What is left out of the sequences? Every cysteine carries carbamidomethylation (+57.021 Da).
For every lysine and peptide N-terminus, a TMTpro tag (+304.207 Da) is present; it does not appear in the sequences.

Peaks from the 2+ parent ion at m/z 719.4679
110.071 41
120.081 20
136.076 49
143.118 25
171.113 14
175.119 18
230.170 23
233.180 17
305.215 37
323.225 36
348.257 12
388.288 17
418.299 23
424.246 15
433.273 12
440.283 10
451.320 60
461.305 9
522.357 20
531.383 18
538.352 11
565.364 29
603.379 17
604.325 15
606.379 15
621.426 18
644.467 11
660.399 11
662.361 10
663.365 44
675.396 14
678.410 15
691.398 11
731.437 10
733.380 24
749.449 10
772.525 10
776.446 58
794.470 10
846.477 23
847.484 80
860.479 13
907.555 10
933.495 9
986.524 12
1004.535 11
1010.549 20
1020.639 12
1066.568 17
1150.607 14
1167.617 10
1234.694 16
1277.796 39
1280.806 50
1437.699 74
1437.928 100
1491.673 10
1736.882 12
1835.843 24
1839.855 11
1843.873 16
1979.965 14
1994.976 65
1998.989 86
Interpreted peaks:
ion	m/z
y1	451.320
y2	538.352
y4	794.470
y5	907.555
y6	1020.639
b1	418.299
b2	531.383
b3	644.467
b4	772.525
parent	1437.928
intact tag	305.215
Candidate: LLLQQSK
Conf.: 0.90
Competing matches: none found
Mods: only the fixed ones; Theoretical neutral mass: 1436.9212 Da; Matched intensity: 19%; Backbone bonds with an ion: 6 of 6; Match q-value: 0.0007; Neutral mass: 1436.921 Da

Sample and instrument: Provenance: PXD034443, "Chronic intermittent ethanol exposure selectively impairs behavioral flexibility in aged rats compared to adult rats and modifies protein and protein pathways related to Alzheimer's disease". Sample species: Rattus norvegicus. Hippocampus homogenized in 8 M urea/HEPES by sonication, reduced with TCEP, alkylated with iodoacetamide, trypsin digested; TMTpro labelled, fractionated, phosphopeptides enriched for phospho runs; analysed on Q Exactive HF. Sample conditions: material: hippocampus; time: aged (70 weeks old at start); tmt mix: ethanol gavage and water gavage rats; fraction: 22. Enzyme: trypsin. Instrument | Q Exactive HF.